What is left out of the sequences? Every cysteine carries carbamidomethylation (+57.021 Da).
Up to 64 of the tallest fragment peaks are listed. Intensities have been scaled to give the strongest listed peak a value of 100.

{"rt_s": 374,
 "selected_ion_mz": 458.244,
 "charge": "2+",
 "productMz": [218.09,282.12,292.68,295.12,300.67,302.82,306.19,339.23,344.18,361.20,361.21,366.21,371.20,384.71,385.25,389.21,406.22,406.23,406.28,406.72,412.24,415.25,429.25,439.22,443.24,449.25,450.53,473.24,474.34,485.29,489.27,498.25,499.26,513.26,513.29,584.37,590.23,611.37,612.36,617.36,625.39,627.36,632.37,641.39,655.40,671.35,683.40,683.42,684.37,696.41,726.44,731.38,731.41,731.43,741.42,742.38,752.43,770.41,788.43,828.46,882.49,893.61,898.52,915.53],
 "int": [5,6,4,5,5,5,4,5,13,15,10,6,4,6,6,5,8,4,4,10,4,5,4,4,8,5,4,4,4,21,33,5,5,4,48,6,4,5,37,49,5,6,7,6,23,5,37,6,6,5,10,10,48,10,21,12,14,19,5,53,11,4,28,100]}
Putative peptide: SPNKQWR (confidence 0.95)
Modified residues: none | Share of listed intensity explained: 29% | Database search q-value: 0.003 | Neutral mass: 914.473 Da
Peak annotations:
| m/z | ion |
|---|---|
| 282.12 | b3-NH3 |
| 300.67 | y4-NH3++ |
| 344.18 | y2-NH3 |
| 361.20 | y2 |
| 366.21 | y5++ |
| 371.20 | b6++ |
| 406.22 | y6-NH3++ |
| 449.25 | precursor-H2O++ |
| 489.27 | y3 |
| 617.36 | y4 |
| 731.41 | y5 |
| 828.46 | y6 |

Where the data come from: Sampled organism(s): Arabidopsis thaliana. Experimental condition: material: seedlings; time: 10 days; extract: anti-GFP immunoprecipitation. Proteins were cut into peptides with trypsin. MS instrument: timsTOF Pro | fragmentation: CID.